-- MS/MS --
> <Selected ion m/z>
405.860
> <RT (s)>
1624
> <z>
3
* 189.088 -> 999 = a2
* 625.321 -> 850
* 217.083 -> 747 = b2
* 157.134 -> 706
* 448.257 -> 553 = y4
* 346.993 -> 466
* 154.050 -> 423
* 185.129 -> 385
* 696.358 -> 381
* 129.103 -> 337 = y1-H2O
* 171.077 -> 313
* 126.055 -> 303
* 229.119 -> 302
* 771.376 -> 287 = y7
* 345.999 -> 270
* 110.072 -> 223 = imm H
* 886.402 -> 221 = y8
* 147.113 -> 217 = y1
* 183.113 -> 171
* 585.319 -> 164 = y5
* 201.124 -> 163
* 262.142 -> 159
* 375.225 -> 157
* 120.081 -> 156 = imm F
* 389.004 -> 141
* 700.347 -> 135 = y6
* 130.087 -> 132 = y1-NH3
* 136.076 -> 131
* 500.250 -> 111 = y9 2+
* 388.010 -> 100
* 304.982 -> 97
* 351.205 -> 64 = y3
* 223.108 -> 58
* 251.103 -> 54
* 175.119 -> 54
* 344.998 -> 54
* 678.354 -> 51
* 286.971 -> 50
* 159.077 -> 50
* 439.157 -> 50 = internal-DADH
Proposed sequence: SELDADHPGFK [99%]
Calculated monoisotopic mass: 1214.5568 Da
Cleavages seen: 8 of 10
Order not fixed by the main ion series: S1-E2, G9-F10

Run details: Species: Homo sapiens. The technique used to fragment the peptides was HCD.